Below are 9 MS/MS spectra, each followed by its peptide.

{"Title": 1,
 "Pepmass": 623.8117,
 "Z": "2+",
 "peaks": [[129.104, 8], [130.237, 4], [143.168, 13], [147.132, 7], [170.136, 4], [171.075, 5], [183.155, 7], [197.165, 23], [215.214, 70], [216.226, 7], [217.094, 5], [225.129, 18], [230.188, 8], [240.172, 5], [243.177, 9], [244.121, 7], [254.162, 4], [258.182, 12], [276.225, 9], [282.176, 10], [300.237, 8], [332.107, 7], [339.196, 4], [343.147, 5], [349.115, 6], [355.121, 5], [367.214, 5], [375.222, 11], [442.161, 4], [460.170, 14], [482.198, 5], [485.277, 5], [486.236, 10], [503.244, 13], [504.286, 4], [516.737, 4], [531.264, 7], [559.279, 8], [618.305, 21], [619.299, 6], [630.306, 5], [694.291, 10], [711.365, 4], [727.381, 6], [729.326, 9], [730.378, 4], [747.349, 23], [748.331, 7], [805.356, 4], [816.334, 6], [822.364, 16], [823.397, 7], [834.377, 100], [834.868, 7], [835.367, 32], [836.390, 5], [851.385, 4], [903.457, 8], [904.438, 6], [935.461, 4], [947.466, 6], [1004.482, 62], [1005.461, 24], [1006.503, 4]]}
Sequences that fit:
1) EIGLSEDQVEK [secure, 99%]
Fragment matches: 129.104 y(1)-H2O; 332.107 int. SED; 375.222 y(3); 460.170 int. SEDQ; 559.279 y(10)²⁺; 618.305 y(5); 619.299 y(5) isotope; 729.326 y(6)-H2O; 747.349 y(6); 834.377 y(7); 835.367 y(7) isotope; 947.466 y(8); 1004.482 y(9)

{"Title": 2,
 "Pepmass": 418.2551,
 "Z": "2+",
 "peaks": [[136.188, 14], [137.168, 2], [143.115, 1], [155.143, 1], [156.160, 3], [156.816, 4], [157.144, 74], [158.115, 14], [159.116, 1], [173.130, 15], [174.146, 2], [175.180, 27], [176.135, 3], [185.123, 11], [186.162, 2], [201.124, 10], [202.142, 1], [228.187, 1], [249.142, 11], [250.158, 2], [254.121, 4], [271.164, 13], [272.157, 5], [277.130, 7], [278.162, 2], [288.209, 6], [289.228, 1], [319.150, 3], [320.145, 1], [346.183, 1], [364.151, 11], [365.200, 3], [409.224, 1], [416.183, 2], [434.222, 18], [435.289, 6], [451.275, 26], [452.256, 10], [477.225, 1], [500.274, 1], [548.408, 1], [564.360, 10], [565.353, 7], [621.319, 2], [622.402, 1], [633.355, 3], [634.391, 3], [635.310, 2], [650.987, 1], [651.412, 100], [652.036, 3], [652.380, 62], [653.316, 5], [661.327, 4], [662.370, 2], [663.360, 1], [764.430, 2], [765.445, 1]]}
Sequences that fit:
1) AISIYLR [probable, 90%]
Fragment matches: 288.209 y(2); 451.275 y(3); 564.360 y(4)

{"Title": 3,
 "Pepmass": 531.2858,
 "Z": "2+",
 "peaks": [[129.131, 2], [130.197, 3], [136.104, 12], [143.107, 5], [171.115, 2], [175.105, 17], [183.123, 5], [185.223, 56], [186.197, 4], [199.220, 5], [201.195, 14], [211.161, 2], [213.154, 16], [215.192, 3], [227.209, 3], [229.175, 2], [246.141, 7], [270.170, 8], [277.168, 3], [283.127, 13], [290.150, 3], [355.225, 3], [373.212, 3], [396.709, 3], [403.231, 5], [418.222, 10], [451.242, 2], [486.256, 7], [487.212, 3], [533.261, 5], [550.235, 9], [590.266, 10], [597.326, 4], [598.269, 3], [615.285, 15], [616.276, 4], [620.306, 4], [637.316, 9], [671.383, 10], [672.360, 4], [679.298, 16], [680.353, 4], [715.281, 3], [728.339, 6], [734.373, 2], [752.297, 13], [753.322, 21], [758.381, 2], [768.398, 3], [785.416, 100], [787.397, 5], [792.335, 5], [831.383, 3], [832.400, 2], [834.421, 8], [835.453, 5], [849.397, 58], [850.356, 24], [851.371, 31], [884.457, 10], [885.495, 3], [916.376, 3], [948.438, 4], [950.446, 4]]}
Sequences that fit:
1) LVGLEM[+15.9949]LDR [secure, 99%]
Fragment matches: 213.154 b(2); 270.170 b(3); 290.150 y(2); 396.709 y(6)²⁺; 403.231 y(3); 679.298 y(5); 785.416 y(7)-CH4SO; 831.383 y(7)-H2O; 832.400 y(7)-NH3; 849.397 y(7)

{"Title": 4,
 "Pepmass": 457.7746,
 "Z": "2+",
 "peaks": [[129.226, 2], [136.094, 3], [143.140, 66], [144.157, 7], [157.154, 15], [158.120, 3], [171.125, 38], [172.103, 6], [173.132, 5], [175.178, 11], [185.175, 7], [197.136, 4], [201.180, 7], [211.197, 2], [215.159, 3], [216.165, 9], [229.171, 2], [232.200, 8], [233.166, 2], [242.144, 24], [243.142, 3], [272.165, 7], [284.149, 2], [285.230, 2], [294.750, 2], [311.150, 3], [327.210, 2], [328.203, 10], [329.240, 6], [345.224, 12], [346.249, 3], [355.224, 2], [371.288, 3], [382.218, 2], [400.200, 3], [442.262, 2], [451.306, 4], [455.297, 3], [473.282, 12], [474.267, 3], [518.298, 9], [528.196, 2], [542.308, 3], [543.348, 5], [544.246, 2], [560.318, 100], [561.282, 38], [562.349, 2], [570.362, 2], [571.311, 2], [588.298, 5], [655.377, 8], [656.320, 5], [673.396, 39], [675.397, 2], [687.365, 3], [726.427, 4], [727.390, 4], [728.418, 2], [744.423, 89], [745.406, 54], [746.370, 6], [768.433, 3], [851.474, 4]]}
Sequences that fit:
1) GIALSQIGR [secure, 99%]
Fragment matches: 242.144 b(3); 327.210 y(3)-H2O; 328.203 y(3)-NH3; 345.224 y(3); 355.224 b(4); 442.262 b(5); 473.282 y(4); 542.308 y(5)-H2O; 560.318 y(5); 655.377 y(6)-H2O; 673.396 y(6); 726.427 y(7)-H2O; 727.390 y(7)-NH3; 744.423 y(7)

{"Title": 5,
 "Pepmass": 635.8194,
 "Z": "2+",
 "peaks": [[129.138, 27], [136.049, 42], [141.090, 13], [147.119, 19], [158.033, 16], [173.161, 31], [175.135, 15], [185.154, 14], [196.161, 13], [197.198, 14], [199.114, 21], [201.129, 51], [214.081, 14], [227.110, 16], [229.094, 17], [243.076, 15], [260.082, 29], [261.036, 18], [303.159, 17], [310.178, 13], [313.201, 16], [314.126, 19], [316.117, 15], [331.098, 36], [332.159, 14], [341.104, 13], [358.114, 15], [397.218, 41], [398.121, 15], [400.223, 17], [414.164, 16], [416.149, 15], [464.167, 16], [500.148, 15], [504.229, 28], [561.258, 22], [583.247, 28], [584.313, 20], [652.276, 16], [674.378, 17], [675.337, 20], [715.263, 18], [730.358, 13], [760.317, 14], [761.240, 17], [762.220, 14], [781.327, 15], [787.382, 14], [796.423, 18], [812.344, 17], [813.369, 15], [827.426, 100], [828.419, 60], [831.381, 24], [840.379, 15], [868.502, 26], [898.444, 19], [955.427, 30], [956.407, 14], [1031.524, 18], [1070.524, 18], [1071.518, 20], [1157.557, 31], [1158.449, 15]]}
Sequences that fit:
1) ISDGAPFSVSYK [secure, 99%]
Fragment matches: 147.119 y(1); 201.129 b(2); 310.178 y(2); 332.159 int. PFS; 397.218 y(3); 730.358 y(6); 827.426 y(7); 828.419 y(7) isotope; 898.444 y(8); 1070.524 y(10); 1071.518 y(10) isotope; 1157.557 y(11)

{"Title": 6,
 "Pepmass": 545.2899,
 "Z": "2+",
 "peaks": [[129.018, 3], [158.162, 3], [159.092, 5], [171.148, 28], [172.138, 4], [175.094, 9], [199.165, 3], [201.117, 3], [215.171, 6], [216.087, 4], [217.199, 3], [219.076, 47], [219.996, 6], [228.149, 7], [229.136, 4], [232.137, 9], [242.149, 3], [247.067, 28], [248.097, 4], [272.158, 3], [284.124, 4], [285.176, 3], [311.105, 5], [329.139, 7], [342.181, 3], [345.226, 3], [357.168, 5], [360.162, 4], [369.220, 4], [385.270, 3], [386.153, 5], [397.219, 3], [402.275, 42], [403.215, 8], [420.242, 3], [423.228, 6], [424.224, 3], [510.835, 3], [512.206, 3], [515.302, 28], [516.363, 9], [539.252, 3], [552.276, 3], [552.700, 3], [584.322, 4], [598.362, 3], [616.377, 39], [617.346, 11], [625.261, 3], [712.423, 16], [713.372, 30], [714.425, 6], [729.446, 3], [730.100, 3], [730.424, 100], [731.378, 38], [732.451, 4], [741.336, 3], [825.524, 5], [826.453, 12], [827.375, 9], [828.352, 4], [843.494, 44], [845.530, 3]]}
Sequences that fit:
1) DMINTLGIGR [secure, 99%]
Fragment matches: 219.076 a(2); 232.137 y(2); 247.067 b(2); 272.158 int. TLG; 345.226 y(3); 360.162 b(3); 598.362 y(6)-H2O; 616.377 y(6); 712.423 y(7)-H2O; 713.372 y(7)-NH3; 730.424 y(7); 825.524 y(8)-H2O; 826.453 y(8)-NH3; 843.494 y(8)

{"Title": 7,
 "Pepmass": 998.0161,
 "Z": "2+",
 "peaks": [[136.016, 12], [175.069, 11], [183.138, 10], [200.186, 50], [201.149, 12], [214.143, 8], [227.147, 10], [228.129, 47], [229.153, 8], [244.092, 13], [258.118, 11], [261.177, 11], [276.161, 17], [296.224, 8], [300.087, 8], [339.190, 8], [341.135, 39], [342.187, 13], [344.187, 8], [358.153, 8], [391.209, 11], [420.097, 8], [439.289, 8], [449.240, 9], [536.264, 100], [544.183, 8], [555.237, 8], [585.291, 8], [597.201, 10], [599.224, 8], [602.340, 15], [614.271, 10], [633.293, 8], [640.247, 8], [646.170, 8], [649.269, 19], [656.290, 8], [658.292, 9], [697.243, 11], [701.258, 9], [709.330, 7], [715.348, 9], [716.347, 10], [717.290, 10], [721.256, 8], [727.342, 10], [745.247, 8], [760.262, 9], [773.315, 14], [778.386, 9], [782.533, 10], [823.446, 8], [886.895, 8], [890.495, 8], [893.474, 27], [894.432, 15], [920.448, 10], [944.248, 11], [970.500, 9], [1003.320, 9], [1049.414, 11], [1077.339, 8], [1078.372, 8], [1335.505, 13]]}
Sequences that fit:
1) NIIVTGQDFNPFLPYEK [probable, 90%]
Fragment matches: 228.129 b(2); 276.161 y(2); 536.264 y(4); 778.386 y(13)²⁺; 823.446 b(8)-H2O; 893.474 y(7); 970.500 b(9)-H2O

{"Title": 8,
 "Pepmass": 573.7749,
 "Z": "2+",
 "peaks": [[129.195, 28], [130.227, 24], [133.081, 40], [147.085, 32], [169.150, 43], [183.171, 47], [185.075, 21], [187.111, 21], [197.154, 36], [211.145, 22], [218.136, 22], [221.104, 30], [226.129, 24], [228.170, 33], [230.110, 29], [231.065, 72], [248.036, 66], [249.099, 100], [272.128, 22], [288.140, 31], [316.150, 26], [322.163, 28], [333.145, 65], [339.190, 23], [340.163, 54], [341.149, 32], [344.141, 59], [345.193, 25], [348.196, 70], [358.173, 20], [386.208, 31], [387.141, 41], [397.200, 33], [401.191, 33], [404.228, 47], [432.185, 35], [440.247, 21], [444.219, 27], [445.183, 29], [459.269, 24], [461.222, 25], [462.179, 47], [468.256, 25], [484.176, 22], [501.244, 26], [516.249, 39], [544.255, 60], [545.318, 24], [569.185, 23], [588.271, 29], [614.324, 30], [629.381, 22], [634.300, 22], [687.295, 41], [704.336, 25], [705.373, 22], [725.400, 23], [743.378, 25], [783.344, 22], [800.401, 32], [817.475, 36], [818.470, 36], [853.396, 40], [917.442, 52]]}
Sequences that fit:
1) QGFAPIEGVDN [probable, 90%]
Fragment matches: 231.065 y(2)-NH3; 333.145 b(3); 387.141 y(4)-NH3; 501.244 b(5); 614.324 b(6); 743.378 b(7); 783.344 b(8)-NH3; 800.401 b(8)

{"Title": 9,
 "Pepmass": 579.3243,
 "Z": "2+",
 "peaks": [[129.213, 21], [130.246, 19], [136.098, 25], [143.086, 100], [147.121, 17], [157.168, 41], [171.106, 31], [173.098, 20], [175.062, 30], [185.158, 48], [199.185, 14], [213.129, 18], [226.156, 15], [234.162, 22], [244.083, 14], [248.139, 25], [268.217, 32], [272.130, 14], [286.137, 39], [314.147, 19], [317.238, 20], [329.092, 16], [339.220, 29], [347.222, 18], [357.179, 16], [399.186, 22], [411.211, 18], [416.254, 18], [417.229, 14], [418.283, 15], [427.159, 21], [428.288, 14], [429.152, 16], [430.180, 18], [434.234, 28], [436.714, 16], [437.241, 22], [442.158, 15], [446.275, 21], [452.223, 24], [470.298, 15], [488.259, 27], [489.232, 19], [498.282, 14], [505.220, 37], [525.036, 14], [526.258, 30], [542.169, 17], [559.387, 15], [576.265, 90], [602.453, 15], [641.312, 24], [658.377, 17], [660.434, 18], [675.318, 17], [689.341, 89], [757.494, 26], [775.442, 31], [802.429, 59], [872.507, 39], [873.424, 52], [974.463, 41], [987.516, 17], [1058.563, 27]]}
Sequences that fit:
1) GIDPDTLVISK [probable, 90%]
Fragment matches: 171.106 b(2); 286.137 b(3); 347.222 y(3); 428.288 y(4)-H2O; 446.275 y(4); 559.387 y(5); 660.434 y(6); 775.442 y(7); 872.507 y(8); 987.516 y(9)

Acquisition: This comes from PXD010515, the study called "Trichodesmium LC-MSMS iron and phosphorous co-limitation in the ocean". Source species: Trichodesmium erythraeum IMS101. Experimental condition: strain: IMS101. The peptides come from proteins digested with trypsin. For these measurements the instrument was Orbitrap Fusion.